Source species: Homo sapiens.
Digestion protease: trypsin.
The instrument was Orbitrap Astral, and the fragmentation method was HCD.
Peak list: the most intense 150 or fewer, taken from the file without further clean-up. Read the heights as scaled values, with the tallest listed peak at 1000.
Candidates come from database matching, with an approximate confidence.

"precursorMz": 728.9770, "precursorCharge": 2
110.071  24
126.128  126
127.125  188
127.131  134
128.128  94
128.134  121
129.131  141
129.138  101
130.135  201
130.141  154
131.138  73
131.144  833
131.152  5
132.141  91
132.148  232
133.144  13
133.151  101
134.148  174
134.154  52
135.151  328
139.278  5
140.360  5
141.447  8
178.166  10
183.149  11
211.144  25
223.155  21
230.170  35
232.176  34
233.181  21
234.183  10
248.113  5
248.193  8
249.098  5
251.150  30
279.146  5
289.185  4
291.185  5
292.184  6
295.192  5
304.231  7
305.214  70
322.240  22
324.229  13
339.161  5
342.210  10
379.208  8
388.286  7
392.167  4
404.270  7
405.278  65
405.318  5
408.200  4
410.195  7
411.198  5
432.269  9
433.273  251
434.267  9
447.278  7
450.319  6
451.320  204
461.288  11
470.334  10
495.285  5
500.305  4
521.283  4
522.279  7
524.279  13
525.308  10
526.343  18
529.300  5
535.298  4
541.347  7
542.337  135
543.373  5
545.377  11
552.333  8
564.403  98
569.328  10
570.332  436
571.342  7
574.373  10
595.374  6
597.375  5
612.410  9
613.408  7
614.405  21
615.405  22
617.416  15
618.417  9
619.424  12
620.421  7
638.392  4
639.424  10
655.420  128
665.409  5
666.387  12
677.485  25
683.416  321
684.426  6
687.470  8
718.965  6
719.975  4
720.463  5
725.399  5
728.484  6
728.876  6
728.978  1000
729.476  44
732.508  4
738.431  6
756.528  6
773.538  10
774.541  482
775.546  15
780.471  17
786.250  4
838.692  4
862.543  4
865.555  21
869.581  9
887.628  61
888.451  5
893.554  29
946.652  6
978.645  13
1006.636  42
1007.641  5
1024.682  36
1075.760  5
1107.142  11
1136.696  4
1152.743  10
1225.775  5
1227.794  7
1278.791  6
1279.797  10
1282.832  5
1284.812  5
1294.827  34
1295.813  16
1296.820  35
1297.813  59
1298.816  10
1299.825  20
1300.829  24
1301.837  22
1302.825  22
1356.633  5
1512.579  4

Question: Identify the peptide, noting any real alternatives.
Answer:
1. (tmtpro)-QHLPLIK(tmtpro), 0.99

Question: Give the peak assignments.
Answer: 110.071: imm(H), 126.128: tag reporter, 127.125: tag reporter, 127.131: tag reporter, 128.128: tag reporter, 128.134: tag reporter, 129.131: tag reporter, 129.138: tag reporter, 130.135: tag reporter, 130.141: tag reporter, 131.138: tag reporter, 131.144: tag reporter, 132.141: tag reporter, 132.148: tag reporter, 133.144: tag reporter, 133.151: tag reporter, 134.148: tag reporter, 134.154: tag reporter, 135.151: tag reporter, 183.149: internal-LP-CO, 211.144: internal-LP, 223.155: internal-HL-CO, 251.150: internal-HL, 305.214: intact tag, 324.229: internal-LPL, 405.278: a1, 433.273: b1, 447.278: b5 2+, 451.320: y1, 461.288: internal-HLPL, 542.337: a2, 564.403: y2, 570.332: b2, 655.420: a3, 665.409: b3-H2O, 666.387: b3-NH3, 677.485: y3, 683.416: b3, 720.463: precursor-NH3 2+, 728.978: precursor 2+, 729.476: precursor 2+ M+1, 756.528: y4-H2O, 774.541: y4, 775.546: y4 M+1, 780.471: b4, 865.555: a5, 887.628: y5, 893.554: b5, 978.645: a6, 1006.636: b6, 1007.641: b6 M+1, 1024.682: y6

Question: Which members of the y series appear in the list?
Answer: y1, y2, y3, y4, y5 and y6.

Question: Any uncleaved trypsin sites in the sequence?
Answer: None were missed.

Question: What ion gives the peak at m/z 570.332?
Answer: At m/z 570.332: b2, corresponding to the first 2 residues (QH), charge 1+.